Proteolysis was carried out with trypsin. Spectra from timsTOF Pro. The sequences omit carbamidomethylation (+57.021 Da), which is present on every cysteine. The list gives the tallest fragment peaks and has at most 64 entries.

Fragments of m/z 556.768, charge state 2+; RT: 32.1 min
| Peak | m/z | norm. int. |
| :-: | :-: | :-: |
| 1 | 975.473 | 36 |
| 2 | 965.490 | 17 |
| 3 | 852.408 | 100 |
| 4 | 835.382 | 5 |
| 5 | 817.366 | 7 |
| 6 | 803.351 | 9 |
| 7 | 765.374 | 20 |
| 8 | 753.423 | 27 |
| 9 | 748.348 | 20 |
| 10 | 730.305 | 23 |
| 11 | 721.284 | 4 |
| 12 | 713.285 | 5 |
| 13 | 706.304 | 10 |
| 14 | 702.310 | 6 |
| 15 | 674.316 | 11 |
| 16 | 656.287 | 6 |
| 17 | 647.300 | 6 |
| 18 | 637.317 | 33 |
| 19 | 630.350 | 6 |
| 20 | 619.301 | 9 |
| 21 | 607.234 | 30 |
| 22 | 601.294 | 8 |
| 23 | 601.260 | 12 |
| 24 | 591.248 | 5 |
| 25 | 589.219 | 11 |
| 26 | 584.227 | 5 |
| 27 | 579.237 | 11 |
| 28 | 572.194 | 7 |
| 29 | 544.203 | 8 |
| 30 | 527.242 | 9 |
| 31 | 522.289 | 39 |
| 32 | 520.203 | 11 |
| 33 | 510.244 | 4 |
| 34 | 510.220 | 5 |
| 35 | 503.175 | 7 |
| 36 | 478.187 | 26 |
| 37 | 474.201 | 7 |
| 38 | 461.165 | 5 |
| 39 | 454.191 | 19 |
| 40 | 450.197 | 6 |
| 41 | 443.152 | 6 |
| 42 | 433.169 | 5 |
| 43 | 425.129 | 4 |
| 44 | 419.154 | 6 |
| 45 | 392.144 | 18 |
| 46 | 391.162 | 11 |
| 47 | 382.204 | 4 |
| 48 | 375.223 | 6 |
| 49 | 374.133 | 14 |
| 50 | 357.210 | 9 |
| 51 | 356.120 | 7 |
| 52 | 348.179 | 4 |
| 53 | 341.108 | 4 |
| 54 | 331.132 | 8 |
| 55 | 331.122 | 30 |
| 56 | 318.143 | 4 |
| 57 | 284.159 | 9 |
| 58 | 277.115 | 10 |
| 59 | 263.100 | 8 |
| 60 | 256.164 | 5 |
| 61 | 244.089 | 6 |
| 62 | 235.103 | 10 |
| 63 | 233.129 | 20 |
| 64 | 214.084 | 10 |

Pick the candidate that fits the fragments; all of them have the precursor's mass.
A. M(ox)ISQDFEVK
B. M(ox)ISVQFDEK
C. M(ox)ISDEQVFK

Answer: A
In terms of matched b and y ions, the counts are 7 for A, 3 for B and 3 for C.

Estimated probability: 0.99
What each peak is:
233.129,a2+
284.159,b3-CH4SO+
331.122,int SQD
357.210,y3-H2O+
374.133,int DFE-H2O
375.223,y3+
391.162,int QDF
392.144,int DFE
520.203,int QDFE
522.289,y4+
527.242,b5-CH4SO+
591.248,b5+
619.301,y5-H2O+
637.317,y5+
674.316,b6-CH4SO+
721.284,b6-NH3+
748.348,y6-NH3+
765.374,y6+
803.351,b7-CH4SO+
835.382,y7-NH3+
852.408,y7+
965.490,y8+